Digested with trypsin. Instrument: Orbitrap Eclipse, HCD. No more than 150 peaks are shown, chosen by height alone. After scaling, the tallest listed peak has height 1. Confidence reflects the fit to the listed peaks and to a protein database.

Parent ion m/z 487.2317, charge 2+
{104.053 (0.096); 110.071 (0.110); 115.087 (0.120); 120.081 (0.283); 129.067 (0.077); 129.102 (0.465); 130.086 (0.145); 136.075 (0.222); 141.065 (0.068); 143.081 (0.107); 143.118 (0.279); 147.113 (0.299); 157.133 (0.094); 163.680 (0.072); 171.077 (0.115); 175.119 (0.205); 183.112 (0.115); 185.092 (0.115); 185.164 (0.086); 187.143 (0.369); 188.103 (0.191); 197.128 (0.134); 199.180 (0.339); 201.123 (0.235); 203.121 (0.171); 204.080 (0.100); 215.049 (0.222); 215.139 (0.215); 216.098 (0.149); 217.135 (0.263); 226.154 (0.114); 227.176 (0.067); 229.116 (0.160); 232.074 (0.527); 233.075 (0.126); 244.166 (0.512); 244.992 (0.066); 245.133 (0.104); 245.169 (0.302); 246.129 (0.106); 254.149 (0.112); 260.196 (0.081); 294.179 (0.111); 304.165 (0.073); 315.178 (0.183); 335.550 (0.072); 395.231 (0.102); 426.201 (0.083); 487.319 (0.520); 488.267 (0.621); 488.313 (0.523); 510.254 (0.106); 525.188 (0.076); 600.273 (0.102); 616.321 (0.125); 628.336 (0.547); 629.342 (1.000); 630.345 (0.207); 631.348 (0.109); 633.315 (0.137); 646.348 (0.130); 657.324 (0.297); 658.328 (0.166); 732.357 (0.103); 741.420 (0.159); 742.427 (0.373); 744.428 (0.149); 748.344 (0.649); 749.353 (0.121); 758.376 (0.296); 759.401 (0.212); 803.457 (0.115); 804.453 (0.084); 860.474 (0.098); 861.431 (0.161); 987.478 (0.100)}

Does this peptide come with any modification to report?
Modifications to report: none.

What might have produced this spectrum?
NTTFDTFK, 99%

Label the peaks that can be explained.
  129.10 y1-18
  147.11 y1
  657.32 y5
  758.38 y6
  120.08 F immonium
  188.10 a2
  658.33 y5 13C
  216.10 b2
  130.09 y1-17
  294.18 y2
  510.25 y4
  395.23 y3

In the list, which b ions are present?
b2.

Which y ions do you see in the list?
y1, y2, y3, y4, y5 and y6.

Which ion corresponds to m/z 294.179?
It is y2 at m/z 294.179: the last 2 residues (FK), charge 1+.

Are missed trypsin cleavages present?
It has none.